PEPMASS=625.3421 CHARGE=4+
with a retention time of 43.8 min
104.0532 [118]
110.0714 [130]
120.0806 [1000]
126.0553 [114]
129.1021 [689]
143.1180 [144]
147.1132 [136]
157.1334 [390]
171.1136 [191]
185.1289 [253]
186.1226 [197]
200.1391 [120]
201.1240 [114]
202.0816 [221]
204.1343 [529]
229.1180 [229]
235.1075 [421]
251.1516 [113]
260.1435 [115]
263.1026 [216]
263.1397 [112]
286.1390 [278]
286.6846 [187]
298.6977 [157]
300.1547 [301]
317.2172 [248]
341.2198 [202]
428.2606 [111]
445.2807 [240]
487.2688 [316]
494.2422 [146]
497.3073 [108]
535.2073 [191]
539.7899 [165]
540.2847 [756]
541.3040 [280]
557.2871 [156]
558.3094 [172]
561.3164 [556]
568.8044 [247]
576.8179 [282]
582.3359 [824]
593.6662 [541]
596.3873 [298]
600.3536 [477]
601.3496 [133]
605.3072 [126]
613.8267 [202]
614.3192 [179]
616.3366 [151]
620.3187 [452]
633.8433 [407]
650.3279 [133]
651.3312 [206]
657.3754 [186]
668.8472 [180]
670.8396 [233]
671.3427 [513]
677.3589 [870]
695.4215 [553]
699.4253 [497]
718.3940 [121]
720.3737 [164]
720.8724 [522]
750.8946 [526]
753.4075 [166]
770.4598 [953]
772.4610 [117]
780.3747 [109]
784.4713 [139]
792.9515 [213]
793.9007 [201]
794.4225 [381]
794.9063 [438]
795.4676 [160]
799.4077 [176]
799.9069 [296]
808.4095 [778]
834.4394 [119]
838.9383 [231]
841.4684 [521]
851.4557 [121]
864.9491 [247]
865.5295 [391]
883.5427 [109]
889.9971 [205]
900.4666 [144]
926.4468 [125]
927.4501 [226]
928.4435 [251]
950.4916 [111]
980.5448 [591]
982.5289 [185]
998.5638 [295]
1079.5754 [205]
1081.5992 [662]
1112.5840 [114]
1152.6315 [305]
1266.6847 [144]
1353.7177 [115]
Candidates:
1. MKNILVAIDFSNATDAVIHQIGK (0.99)
Modifications: none
Calculated monoisotopic mass: 2497.3363 Da
Error: +1.2 ppm
Bonds covered: 19 of 22
Taxon: Akkermansia muciniphila
Order not fixed by the main ion series: M1-K2, N3-I4, A16-V17
Fragment assignments: y(1) at 147.11; y(2) at 204.13; y(3) at 317.22; y(4) at 445.28; y(5) at 582.34; y(6) at 695.42; y(8) at 865.53; y(9) at 980.54; y(10) at 1081.60; y(10)²⁺ at 541.30; y(11) at 1152.63; y(11)²⁺ at 576.82; y(12) at 1266.68; y(12)²⁺ at 633.84; y(13) at 1353.72; y(13)²⁺ at 677.36; y(14)²⁺ at 750.89; y(15)²⁺ at 808.41; y(16)²⁺ at 864.95; y(17)²⁺ at 900.47; b(2) at 260.14; b(4) at 487.27; b(5) at 600.35; b(6) at 699.43; b(7) at 770.46; b(8) at 883.54; b(9) at 998.56; y(1)-H2O at 129.10; y(2)-H2O at 186.12; y(13)-NH3²⁺ at 668.85; y(15)-H2O²⁺ at 799.41; b(18)-NH3²⁺ at 950.49; internal VA-CO at 143.12; internal AI-CO at 157.13; internal VA at 171.11; internal AI at 185.13; internal ID-CO at 201.12; internal SN at 202.08; internal ID at 229.12; internal FS at 235.11; internal IH at 251.15; internal DF at 263.10; internal DAV at 286.14; internal AID at 300.15; internal NIL at 341.22; M immonium at 104.05; H immonium at 110.07; F immonium at 120.08; y(15)-H2O²⁺ iso1 at 799.91

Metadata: Material from Akkermansia muciniphila ATCC BAA-835 was analysed. Experimental condition: strain: MucT (ATCC BAA-835); material: cells; medium: basal medium; treatment: vehicle control; time: 12 h. Proteins were cut into peptides with trypsin. Acquisition: HCD on Orbitrap Exploris 480.